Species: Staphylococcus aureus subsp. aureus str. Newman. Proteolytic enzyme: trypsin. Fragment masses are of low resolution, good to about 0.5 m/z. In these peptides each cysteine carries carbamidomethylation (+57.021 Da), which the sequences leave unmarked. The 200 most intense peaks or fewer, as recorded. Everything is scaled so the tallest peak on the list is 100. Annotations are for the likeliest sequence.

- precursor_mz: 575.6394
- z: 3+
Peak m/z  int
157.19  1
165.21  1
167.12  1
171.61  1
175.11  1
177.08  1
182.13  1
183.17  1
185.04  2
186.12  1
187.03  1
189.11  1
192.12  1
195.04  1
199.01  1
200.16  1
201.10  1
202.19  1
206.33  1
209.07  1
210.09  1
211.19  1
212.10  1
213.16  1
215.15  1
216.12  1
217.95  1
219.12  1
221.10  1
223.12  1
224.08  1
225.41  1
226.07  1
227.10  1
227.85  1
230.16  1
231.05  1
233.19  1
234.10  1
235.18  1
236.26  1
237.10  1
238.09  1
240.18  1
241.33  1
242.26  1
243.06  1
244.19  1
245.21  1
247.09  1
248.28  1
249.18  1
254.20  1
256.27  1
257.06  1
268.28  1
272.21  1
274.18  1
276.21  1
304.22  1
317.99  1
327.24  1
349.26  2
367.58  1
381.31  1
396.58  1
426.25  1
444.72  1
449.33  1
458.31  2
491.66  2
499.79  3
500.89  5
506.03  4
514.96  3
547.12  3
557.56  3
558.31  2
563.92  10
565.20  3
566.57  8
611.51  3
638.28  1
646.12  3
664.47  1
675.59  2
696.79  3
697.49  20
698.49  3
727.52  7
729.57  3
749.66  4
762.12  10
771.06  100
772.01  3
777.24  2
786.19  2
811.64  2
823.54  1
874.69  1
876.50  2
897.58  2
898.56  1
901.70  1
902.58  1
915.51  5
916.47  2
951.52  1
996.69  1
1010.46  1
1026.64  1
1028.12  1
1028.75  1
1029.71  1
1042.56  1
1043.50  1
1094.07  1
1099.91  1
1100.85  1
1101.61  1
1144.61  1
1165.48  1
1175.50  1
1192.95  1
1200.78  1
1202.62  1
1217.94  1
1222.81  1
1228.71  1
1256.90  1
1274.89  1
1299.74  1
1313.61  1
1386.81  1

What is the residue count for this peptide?
15 residues.

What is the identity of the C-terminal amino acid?
Lysine, symbol K.

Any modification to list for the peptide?
Yes. To be listed: a heavy SILAC label on K6 and a heavy SILAC label on K15.

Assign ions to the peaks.
697.49 y6, 349.26 y6 2+, 646.12 y11 2+, 727.52 y12 2+, 771.06 y13 2+, 915.51 b8, 514.96 b9 2+, 565.20 b10 2+, 729.57 b13 2+, 786.19 b14 2+, 762.12 y13-H2O 2+, 698.49 y6 M+1, 916.47 b8 M+1

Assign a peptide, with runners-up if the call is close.
  AISYDK(+8.01)NDITQEAIK(+8.01) (confidence 0.99)

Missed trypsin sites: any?
The peptide contains none.

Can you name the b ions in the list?
b8, b9, b10, b13 and b14.

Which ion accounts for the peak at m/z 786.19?
m/z 786.19: b14 2+, the first 14 residues (AISYDKNDITQEAI), charge 2+.